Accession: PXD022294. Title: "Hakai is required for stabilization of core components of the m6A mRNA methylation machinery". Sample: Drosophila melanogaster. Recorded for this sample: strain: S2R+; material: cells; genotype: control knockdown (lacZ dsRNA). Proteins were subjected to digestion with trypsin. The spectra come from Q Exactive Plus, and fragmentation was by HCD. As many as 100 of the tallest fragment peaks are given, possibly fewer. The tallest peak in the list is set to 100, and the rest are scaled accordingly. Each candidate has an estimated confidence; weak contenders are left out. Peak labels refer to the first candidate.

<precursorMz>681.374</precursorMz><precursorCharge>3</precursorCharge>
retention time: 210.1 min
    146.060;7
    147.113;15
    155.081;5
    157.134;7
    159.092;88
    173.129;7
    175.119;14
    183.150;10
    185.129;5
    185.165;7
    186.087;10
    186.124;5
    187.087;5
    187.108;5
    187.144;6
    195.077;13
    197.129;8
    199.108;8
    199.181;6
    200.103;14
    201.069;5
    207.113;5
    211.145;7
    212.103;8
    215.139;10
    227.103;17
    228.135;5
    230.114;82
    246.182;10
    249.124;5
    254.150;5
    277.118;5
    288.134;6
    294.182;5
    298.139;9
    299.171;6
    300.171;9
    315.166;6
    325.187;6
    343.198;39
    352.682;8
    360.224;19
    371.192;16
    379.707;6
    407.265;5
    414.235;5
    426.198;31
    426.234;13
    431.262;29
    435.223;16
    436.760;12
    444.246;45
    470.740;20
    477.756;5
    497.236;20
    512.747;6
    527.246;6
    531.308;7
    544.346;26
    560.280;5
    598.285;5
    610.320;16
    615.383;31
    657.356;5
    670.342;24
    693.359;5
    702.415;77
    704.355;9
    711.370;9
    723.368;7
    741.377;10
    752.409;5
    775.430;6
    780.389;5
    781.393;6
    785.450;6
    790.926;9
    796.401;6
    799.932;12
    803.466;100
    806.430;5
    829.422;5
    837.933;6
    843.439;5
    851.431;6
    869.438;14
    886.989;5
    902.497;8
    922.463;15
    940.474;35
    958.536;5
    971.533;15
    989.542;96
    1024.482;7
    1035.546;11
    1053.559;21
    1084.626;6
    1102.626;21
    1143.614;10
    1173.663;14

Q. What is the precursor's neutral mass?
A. Computed: 2041.100 Da. Method: (m/z − 1.00728) × 3.

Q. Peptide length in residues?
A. It contains 19 residues.

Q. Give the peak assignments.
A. y(1) at 147.113, y(2) at 246.182, y(3) at 360.224, y(4) at 431.262, y(5) at 544.346, y(6) at 615.383, y(7) at 702.415, y(8) at 803.466, y(9) at 989.542, y(10) at 1102.626, y(11) at 1173.663, y(15)^2+ at 799.932, b(2) at 230.114, b(3) at 343.198, b(4) at 444.246, b(6) at 670.342, b(7) at 741.377, b(8) at 869.438, b(9) at 940.474, b(10) at 1053.559, y(4)-17 at 414.235, y(8)-18 at 785.450, y(9)-18 at 971.533, y(15)-18^2+ at 790.926, b(2)-18 at 212.103, b(3)-18 at 325.187, b(4)-18 at 426.234, b(7)-18 at 723.368, b(8)-18 at 851.431, b(9)-18 at 922.463, b(10)-18 at 1035.546, int(AL-28) at 157.134, int(AL) at 185.129, int(AN) at 186.087, int(LT-28) at 187.144, int(LT-18) at 197.129, int(TP) at 199.108, int(AQ) at 200.103, int(LT) at 215.139, int(PE) at 227.103, int(WT) at 288.134, int(PEA) at 298.139, int(LAN) at 299.171, int(LW) at 300.171, int(PEAQ) at 426.198, int(PEAQA) at 497.236, int(PEAQAL) at 610.320, W immonium at 159.092

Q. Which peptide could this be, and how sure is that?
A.
1. TQLTPEAQALWTSALANVK [0.90]